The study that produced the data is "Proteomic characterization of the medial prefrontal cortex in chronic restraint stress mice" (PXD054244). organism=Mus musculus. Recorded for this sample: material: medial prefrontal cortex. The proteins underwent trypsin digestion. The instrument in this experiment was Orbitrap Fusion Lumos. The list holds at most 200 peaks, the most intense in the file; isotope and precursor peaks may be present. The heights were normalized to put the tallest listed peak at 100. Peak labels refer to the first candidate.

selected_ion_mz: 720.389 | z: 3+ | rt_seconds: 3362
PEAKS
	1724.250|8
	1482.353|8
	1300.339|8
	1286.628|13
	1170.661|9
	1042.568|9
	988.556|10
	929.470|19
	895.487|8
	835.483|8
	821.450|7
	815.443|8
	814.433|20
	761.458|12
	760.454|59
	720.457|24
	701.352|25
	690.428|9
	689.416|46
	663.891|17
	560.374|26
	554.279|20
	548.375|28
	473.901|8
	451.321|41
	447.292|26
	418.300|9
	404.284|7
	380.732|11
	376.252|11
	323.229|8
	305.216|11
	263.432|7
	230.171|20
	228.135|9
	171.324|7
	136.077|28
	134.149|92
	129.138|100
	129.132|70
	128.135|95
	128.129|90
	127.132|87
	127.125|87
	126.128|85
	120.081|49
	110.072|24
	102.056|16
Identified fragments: y6 = 554.28, y7 = 701.35, y8 = 814.43, y9 = 929.47, y12 = 1286.63, b1 = 376.25, b2 = 447.29, b3 = 560.37, b4 = 689.42, b5 = 760.45, b7 = 988.56, E immonium = 102.06, H immonium = 110.07, F immonium = 120.08, whole tag = 305.22, tag reporter = 126.13, tag reporter = 127.13, tag reporter = 127.13, tag reporter = 128.13, tag reporter = 128.14, tag reporter = 129.13, tag reporter = 129.14, tag reporter = 134.15, b5 13C = 761.46, y8 13C = 815.44
Top hit: [+304.2071]-AALEAIDELDLFGAHGGR
Posterior probability: 0.99
Elemental formula: C89[13C]7H152N24[15N]2O30 | Calculated monoisotopic mass: 2158.1343 Da | Protein match: Phosphorylase b kinase regulatory subunit alpha, liver isoform (Phka2, Q8BWJ3) | Position in protein: 207-224 | Species: Mus musculus | Neutral mass: 2158.145 Da